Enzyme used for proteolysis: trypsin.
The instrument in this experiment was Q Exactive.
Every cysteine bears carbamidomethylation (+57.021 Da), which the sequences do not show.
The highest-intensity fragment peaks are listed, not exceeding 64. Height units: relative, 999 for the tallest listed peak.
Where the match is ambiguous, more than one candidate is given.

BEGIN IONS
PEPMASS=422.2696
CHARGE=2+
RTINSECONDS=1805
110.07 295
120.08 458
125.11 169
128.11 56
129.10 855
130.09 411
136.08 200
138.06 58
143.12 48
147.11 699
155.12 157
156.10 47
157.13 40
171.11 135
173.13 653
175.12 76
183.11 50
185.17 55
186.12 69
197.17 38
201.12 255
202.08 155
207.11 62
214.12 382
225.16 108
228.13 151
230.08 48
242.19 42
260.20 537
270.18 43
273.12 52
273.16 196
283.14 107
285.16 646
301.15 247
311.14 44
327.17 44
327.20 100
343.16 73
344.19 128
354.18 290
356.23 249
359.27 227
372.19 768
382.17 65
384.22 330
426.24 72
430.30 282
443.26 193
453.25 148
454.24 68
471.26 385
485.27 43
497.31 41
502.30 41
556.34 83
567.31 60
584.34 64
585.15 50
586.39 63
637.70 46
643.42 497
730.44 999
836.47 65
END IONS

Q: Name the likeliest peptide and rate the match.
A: LSGGVAVIK
Conf.: firm

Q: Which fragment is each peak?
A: 147.11 -> y(1) +K; 260.20 -> y(2) +I; 359.27 -> y(3) +V; 430.30 -> y(4) +A; 586.39 -> y(6) +GV; 643.42 -> y(7) +G; 730.44 -> y(8) +S; 201.12 -> b(2) +LS; 485.27 -> b(6); 584.34 -> b(7) +V; 129.10 -> y(1)-18; 130.09 -> y(1)-17; 242.19 -> y(2)-18; 183.11 -> b(2)-18; 173.13 -> a(2); 556.34 -> a(7); 202.08 -> int(SGG); 214.12 -> int(GGV); 228.13 -> int(GVA); 270.18 -> int(VAV); 285.16 -> int(GGVA); 301.15 -> int(SGGV); 327.20 -> int(GVAV)

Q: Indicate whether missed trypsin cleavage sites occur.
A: There are none.

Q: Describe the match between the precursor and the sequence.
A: The deviation from the calculated m/z of 422.2686 is +2.5 ppm.

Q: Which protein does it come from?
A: Chaperonin GroEL (groL, A0A0B7GQ81, Treponema phagedenis), residues 371 to 379 (other genes whose proteins hold it: 1).

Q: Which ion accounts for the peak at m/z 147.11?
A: m/z: 147.11 | Ion: y(1) | Description: the last residue (K), charge 1+